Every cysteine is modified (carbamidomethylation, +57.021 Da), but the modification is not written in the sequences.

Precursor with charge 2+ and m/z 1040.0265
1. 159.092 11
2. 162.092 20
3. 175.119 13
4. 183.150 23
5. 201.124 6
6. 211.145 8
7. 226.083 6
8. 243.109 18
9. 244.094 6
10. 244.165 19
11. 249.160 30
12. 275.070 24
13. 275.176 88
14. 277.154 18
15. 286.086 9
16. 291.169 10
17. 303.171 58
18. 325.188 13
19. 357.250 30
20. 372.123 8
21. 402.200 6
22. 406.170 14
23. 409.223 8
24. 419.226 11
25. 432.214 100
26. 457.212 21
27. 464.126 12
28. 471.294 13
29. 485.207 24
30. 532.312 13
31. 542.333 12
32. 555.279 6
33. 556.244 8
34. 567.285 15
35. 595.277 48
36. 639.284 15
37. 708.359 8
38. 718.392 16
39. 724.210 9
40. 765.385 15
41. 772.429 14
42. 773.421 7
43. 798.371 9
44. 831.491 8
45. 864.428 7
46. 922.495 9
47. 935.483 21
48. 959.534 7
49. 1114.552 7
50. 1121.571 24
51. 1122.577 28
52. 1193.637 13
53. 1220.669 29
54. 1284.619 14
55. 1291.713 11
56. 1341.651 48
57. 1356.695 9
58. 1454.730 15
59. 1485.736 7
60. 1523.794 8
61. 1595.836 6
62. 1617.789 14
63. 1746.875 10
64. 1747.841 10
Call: (fo)-DMPIATMAPGALSFYQPLK (low, 40%)
Precursor neutral mass: 2078.038 Da
Ions assigned: b2 (275.070), y3 (357.250), b3 (372.123), a4 (457.212), b4 (485.207), b5 (556.244), b6-H2O (639.284), y11 (1220.669), y12 (1291.713), y14 (1523.794)

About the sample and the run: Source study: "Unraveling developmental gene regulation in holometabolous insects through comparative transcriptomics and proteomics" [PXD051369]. Species of origin: Bombyx mori. Sample details: material: whole animal; time: egg, freshly laid (white); stage: egg. The proteins underwent trypsin digestion. Instrument used: Orbitrap Exploris 480. Fragmentation used: HCD.